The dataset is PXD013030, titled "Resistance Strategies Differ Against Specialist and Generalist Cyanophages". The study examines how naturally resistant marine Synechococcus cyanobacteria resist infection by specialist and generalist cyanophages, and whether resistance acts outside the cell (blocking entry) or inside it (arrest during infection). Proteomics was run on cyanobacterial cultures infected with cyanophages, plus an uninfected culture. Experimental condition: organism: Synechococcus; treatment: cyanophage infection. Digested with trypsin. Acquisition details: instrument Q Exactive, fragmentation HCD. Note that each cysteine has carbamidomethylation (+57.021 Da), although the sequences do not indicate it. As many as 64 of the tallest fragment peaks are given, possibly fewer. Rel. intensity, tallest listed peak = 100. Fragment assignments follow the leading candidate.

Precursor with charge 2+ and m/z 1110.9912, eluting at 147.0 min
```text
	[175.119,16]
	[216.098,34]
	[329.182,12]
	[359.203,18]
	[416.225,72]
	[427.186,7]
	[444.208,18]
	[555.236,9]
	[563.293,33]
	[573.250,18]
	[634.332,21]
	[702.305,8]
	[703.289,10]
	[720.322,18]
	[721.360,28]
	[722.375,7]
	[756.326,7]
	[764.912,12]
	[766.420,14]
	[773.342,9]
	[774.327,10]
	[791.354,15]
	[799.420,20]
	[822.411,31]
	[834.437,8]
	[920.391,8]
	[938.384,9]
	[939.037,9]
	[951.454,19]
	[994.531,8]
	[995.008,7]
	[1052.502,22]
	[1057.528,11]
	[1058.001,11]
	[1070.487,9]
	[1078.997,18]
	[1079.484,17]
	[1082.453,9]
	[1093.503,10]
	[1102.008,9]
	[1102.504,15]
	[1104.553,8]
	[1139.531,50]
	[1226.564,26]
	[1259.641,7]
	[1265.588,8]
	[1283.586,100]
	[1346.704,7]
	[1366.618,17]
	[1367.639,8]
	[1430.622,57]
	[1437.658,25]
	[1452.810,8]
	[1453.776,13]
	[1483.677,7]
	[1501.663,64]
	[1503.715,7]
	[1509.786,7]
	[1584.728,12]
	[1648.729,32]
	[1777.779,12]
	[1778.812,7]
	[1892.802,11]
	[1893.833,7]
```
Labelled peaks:
y(9)	951.454
y(10)	1052.502
y(11)	1139.531
y(12)	1226.564
y(13)	1283.586
y(14)	1430.622
y(15)	1501.663
y(16)	1648.729
y(17)	1777.779
y(18)	1892.802
b(2)	216.098
b(3)	329.182
b(4)	444.208
b(5)	573.250
b(6)	720.322
b(7)	791.354
b(8)	938.384
b(10)	1082.453
y(13)-H2O	1265.588
y(15)-H2O	1483.677
b(4)-NH3	427.186
b(5)-H2O	555.236
b(6)-H2O	702.305
b(6)-NH3	703.289
b(7)-H2O	773.342
b(7)-NH3	774.327
b(8)-H2O	920.391
precursor-CH4SO²⁺	1078.997
precursor-H2O²⁺	1102.008
precursor-NH3²⁺	1102.504
Proposed peptide: TNLDEFAM[Oxidation]GSSTE[Methyl]TSAFGPTK
Probability: 0.35